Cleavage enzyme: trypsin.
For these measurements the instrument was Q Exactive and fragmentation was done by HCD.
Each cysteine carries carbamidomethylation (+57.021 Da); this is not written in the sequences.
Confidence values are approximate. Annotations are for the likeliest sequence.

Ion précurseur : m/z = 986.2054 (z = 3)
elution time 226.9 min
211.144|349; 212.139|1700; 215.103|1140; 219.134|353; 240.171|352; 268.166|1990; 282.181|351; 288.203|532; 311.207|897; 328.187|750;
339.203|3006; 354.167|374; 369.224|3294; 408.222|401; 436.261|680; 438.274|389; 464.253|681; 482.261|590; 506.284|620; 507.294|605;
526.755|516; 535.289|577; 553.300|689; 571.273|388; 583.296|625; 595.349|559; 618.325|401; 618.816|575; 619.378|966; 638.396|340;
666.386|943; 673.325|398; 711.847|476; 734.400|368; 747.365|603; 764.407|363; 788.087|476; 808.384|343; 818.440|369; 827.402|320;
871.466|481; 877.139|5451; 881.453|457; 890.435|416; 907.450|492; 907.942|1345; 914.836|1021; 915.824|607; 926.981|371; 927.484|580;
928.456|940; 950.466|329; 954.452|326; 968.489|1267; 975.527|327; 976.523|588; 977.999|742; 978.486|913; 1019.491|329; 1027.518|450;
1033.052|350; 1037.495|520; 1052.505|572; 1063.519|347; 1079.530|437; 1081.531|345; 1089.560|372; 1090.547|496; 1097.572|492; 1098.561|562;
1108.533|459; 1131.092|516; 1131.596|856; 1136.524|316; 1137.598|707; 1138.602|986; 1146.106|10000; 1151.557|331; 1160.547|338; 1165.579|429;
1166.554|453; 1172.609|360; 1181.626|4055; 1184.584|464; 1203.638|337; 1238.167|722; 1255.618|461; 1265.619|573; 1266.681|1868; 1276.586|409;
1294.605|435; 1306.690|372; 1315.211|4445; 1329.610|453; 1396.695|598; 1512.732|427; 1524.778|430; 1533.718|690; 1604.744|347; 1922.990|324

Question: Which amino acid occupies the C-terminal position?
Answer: It is arginine (R).

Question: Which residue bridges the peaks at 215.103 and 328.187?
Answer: The gap is 113.084, which matches leucine or isoleucine (L/I), residue mass 113.084.

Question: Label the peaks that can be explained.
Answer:
369.224	y3 +PPR
506.284	y4 +H
619.378	y5 +I
734.400	y6 +D
881.453	y7 +F
968.489	y8 +S
1138.602	y10 +GI
1396.695	y12 +EE
1524.778	y13 +K
926.981	y16(2+) +NTL
976.523	y17(2+) +V
1033.052	y18(2+) +L
1097.572	y19(2+) +E
1146.106	y20(2+) +P
1181.626	y21(2+) +A
1238.167	y22(2+) +L
1266.681	y23(2+) +G
1315.211	y24(2+) +P
877.139	y24(3+)
914.836	y25(3+) +L
215.103	b2 +VD
328.187	b3 +L
482.261	b5 +PG
595.349	b6 +L
666.386	b7 +A
1137.598	y20-NH3(2+)
1172.609	y21-H2O(2+)
1306.690	y24-NH3(2+)
464.253	b5-H2O
211.144	LP internal
268.166	LPG internal
282.181	LAP internal
339.203	PGLA internal
553.300	PELVN internal
927.484	y16(2+) M+1

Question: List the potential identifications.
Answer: VDLPGLAPELVNTLKEEGISFDIHPPR
P(correct): 90%